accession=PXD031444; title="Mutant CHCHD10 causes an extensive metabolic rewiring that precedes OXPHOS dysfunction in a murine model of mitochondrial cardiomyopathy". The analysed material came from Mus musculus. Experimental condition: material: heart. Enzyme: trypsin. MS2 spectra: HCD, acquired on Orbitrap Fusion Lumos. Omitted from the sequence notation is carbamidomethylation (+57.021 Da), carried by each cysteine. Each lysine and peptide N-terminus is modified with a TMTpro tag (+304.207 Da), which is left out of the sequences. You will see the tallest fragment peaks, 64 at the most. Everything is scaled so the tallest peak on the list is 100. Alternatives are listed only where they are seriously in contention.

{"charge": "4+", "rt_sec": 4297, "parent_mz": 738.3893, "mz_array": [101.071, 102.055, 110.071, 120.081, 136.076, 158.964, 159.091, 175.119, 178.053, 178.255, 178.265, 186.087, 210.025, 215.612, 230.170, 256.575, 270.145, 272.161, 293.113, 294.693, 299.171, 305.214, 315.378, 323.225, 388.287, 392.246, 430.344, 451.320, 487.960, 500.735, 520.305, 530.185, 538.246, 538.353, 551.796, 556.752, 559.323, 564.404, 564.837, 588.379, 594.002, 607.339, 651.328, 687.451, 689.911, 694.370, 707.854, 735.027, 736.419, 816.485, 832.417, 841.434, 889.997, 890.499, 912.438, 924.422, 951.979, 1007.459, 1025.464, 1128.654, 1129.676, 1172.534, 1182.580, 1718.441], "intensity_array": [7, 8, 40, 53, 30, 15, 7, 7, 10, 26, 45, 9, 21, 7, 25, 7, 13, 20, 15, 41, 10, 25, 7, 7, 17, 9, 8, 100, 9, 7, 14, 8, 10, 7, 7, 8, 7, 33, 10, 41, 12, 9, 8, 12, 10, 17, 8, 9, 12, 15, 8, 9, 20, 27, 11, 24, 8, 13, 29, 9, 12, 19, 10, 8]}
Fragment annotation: [(451.320, "y1"), (588.379, "y2"), (294.693, "y2^2"), (687.451, "y3"), (816.485, "y4"), (1128.654, "y8"), (564.837, "y8^2"), (689.911, "y10^2"), (889.997, "y14^2"), (392.246, "b1"), (520.305, "b2"), (607.339, "b3"), (694.370, "b4"), (924.422, "b6"), (1025.464, "b7"), (1172.534, "b8"), (1007.459, "b7-H2O"), (270.145, "internal PTA"), (538.246, "internal PTAMH"), (651.328, "internal PTAMHI"), (101.071, "imm Q"), (102.055, "imm E"), (110.071, "imm H"), (120.081, "imm F"), (305.214, "whole tag"), (890.499, "y14^2 isotope")]
Interpretation: SQSSN(deam)DTFPTAMHIAAAVEVHK
Assignment confidence: strong, 95%
Mods: deamidation on N5
Chemical formula: C116[13C]14H206N30[15N]4O41S
Calculated mass: 2949.5152 Da
Error: +4.4 ppm
Share of listed intensity explained: 55%
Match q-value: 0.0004
Source protein: Fumarate hydratase, mitochondrial (Fh, P97807)
Position in protein: 181-202
Organism: Mus musculus
Order not shown by the fragments: N5-D6, P9-M12, H13-I14, A15-V18